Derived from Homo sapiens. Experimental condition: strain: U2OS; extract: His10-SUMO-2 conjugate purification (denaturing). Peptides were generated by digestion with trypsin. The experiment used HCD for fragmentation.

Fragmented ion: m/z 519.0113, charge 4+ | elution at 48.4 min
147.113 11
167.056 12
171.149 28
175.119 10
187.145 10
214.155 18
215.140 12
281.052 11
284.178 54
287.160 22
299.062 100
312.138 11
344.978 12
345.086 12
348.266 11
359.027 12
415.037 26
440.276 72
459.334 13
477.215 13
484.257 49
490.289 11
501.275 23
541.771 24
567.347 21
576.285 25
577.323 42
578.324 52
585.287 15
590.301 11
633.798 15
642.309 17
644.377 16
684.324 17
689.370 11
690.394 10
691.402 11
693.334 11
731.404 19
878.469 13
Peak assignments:
175.119: y1
567.347: y4
284.178: y4++
484.257: y8++
541.771: y9++
585.287: y10++
642.309: y11++
576.285: b5
689.370: b6
633.798: y11-NH3++
684.324: y12-NH3++
477.215: PMTF internal
590.301: PMTFI internal
Interpretation: VPMTFITNSN(deam)GEVDHRVR
ID confidence: 0.90
Modified residues: deamidation on N10
Chemical formula: C88H141N27O29S
Calculated monoisotopic mass: 2072.0109 Da
Error: +2.5 ppm
Share of listed intensity explained: 32%
Cleavages seen: 8 of 17
Taxon: Homo sapiens
Observed mass: 2072.016 Da
Stretches of unproven order: V1-F5, G11-D14, H15-V17